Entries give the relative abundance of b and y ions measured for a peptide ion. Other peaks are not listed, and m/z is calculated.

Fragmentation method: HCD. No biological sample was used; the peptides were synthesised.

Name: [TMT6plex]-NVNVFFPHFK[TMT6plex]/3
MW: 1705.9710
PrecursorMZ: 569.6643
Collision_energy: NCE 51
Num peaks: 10
330.7052 4 y3 2+
344.2131 43 b1
376.2757 25 y1
443.2816 39 b2
523.3442 35 y2
557.3245 100 b3
656.3929 23 b4
660.4031 6 y3
757.4558 2 y4
803.4613 5 b5

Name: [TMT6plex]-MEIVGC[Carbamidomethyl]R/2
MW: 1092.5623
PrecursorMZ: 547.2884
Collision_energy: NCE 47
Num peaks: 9
175.1190 41 y1
361.2107 24 b1
392.1711 11 y3
490.2533 100 b2
603.3373 38 b3
604.3235 22 y5
702.4058 9 b4
733.3661 6 y6
759.4272 5 b5

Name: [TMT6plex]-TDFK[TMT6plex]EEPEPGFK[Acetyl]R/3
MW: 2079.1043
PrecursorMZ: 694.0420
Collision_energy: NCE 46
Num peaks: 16
175.1190 83 y1
331.2179 23 b1
345.2245 10 y2
446.2448 93 b2
475.7892 10 b4 2+
492.2929 7 y3
540.3105 25 b5 2+
549.3143 10 y4
593.3132 14 b3
604.8318 22 b6 2+
646.3671 100 y5
653.3582 7 b7 2+
717.8795 10 b8 2+
766.4059 3 b9 2+
872.4625 37 y7
1001.5051 6 y8

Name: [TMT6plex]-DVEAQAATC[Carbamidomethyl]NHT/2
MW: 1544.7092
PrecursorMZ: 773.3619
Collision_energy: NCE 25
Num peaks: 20
257.1244 29 y2
345.1971 9 b1
371.1674 13 y3
444.2656 7 b2
531.1980 13 y4
573.3082 14 b3
632.2457 16 y5
644.3453 7 b4
703.2828 8 y6
713.8328 100 b11 2+
772.4039 16 b5
843.4410 17 b6
902.3785 3 y8
914.4781 18 b7
973.4156 5 y9
1015.5258 11 b8
1102.4583 3 y10
1175.5564 5 b9
1201.5266 4 y11
1289.5994 20 b10

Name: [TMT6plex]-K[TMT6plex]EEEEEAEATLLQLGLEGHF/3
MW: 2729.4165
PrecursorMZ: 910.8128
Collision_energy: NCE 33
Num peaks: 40
294.2177 1 b1 2+
303.1452 38 y2
358.7390 8 b2 2+
360.1666 34 y3
423.2603 8 b3 2+
487.7816 12 b4 2+
489.2092 22 y4
552.3029 21 b5 2+
587.4281 1 b1
602.2933 8 y5
616.8242 47 b6 2+
652.3427 39 b7 2+
659.3148 31 y6
716.8640 81 b8 2+
752.3826 78 b9 2+
772.3988 25 y7
802.9064 100 b10 2+
859.4484 52 b11 2+
900.4574 12 y8
915.9905 39 b12 2+
974.5559 3 b4
980.0198 35 b13 2+
1013.5414 16 y9
1036.5618 10 b14 2+
1065.0725 12 b15 2+
1103.5985 3 b5
1121.6146 3 b16 2+
1126.6255 6 y10
1186.1359 3 b17 2+
1214.6466 4 b18 2+
1227.6732 8 y11
1232.6411 4 b6
1298.7103 6 y12
1303.6782 3 b7
1427.7529 3 y13
1432.7208 4 b8
1498.7900 1 y14
1503.7579 4 b9
1604.8055 1 b10
1830.9738 1 b12

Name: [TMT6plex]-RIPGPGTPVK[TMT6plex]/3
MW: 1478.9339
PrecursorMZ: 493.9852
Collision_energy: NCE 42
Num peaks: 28
193.6393 18 b1 2+
250.1813 2 b2 2+
286.7021 23 y3 2+
298.7077 4 b3 2+
327.2184 16 b4 2+
337.2259 1 y4 2+
375.7448 10 b5 2+
376.2757 100 y1
386.2713 28 b1
404.2556 16 b6 2+
414.2631 6 y6 2+
454.7794 12 b7 2+
475.3441 60 y2
491.3002 4 y8 2+
499.3554 7 b2
503.3058 5 b8 2+
552.8400 7 b9 2+
572.3969 93 y3
596.4081 2 b3
653.4296 14 b4
673.4446 6 y4
730.4661 8 y5
807.5038 5 b6
827.5188 4 y6
884.5403 2 y7
908.5515 4 b7
981.5930 3 y8
1104.6727 2 b9

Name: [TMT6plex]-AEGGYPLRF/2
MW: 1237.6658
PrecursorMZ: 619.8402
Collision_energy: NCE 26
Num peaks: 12
166.0863 3 y1
301.2073 13 b1
430.2499 28 b2
487.2714 6 b3
532.3242 8 y4
537.3007 80 b8 2+
544.2928 9 b4
707.3562 100 b5
752.4090 5 y6
809.4304 40 y7
917.4930 31 b7
938.4730 27 y8

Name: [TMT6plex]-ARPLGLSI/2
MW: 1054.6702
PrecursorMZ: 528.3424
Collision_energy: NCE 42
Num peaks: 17
132.1019 49 y1
219.1339 100 y2
301.2073 12 b1
332.2180 2 y3
334.2263 8 b4 2+
362.7370 51 b5 2+
389.2395 2 y4
419.2790 28 b6 2+
457.3084 15 b2
462.7950 45 b7 2+
554.3612 2 b3
599.3763 14 y6
667.4453 3 b4
724.4667 25 b5
755.4774 5 y7
837.5508 6 b6
924.5828 3 b7

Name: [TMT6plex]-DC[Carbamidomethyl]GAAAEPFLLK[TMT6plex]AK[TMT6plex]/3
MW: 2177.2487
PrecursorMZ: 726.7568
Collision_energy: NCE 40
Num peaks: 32
345.1971 49 b1
376.2757 50 y1
402.7890 12 y3 2+
447.3128 67 y2
459.3311 17 y4 2+
505.2278 18 b2
515.8730 15 y5 2+
562.2493 28 b3
589.4073 4 y6 2+
633.2864 64 b4
637.9337 45 y7 2+
702.4550 5 y8 2+
704.3235 84 b5
737.9735 3 y9 2+
773.4921 4 y10 2+
775.3606 66 b6
804.5707 33 y3
837.5214 1 y12 2+
866.4788 7 b12 2+
901.9974 3 b13 2+
904.4032 100 b7
917.6548 26 y4
1001.4559 5 b8
1030.7389 12 y5
1148.5244 15 b9
1177.8073 5 y6
1261.6084 8 b10
1274.8601 21 y7
1374.6925 4 b11
1403.9026 3 y8
1474.9397 2 y9
1545.9769 1 y10

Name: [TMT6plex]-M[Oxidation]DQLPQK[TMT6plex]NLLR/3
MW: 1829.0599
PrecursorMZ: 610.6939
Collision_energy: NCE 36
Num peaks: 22
175.1190 100 y1
288.2030 8 y2
377.2056 5 b1
401.2871 5 y3
436.7976 3 y5 2+
492.2325 13 b2
500.8269 2 y6 2+
515.3300 8 y4
549.3533 57 y7 2+
605.8953 15 y8 2+
620.2911 23 b3
658.3759 3 b7 2+
669.9246 78 y9 2+
715.3973 8 b8 2+
727.4380 42 y10 2+
733.3752 13 b4
771.9393 7 b9 2+
828.4814 7 b10 2+
872.5879 3 y5
1000.6465 3 y6
1097.6992 38 y7
1210.7833 3 y8

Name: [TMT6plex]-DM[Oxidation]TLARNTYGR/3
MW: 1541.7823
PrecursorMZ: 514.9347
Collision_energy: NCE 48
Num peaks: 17
175.1190 68 y1
232.1404 24 y2
345.1971 54 b1
383.7014 5 y6 2+
395.2037 28 y3
419.2199 6 y7 2+
467.2549 6 b6 2+
475.7620 100 y8 2+
492.2325 5 b2
496.2514 26 y4
524.2764 2 b7 2+
526.2858 17 y9 2+
593.2802 28 b3
610.2944 40 y5
706.3643 5 b4
777.4014 6 b5
933.5025 9 b6